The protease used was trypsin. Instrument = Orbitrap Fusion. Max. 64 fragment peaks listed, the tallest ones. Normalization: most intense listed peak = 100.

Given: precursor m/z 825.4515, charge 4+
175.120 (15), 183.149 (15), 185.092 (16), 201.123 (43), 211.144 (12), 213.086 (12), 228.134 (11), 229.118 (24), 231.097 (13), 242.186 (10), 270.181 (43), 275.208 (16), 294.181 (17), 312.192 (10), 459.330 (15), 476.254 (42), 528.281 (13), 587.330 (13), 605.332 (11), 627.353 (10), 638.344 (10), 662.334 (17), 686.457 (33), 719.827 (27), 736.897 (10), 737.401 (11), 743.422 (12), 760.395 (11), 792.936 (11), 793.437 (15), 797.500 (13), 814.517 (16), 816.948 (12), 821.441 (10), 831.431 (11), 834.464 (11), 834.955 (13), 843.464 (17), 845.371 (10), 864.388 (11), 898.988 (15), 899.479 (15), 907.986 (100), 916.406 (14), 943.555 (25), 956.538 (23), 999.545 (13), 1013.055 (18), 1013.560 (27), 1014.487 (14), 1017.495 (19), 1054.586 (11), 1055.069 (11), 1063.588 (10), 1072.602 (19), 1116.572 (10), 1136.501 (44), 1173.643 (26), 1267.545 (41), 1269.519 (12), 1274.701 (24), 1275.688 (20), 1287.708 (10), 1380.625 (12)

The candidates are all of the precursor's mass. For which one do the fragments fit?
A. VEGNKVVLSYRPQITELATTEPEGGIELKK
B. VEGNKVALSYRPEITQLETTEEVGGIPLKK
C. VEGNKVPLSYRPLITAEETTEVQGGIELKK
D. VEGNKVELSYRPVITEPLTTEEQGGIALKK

Candidate D, VEGNKVELSYRPVITEPLTTEEQGGIALKK. b and y ions matched in the spectrum: 8 for A, 5 for B, 6 for C and 19 for D.

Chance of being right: 0.99
Matched peaks:
- 907.99: b16(2+)
- 201.12: a2
- 686.46: y7
- 1013.56: b18(2+)+i
- 1173.64: y11
- 943.56: y9
- 1274.70: y12
- 229.12: b2
- 1275.69: b11
- 1072.60: y10
- 1013.06: b18(2+)
- 843.46: b15(2+)
- 294.18: int. PLT-H2O
- 275.21: y2
- 814.52: y8
- 183.15: int. PL-CO
- 899.48: b16-NH3(2+)
- 459.33: y4
- 793.44: b14(2+)+i
- 898.99: b16-H2O(2+)
- 587.33: y11(2+)
- 834.96: b15-NH3(2+)
- 231.10: int. TE
- 797.50: y8-NH3
- 528.28: b5
- 211.14: int. PL
- 213.09: int. TE-H2O
- 228.13: int. GGI
- 1055.07: b19-NH3(2+)
- 792.94: b14(2+)
- 1054.59: y10-H2O
- 834.46: b15-H2O(2+)
- 242.19: int. LK
- 638.34: b11(2+)
- 312.19: int. PLT
- 627.35: b6
- 1063.59: b19(2+)
Probable second peptide in the scan: VGIIMGSQSDWPTMK, 2+, precursor 825.40. Ions: b3 270.18, y4 476.25, y5 662.33, y7 864.39, y10 1136.50, y11 1267.55, y12 1380.63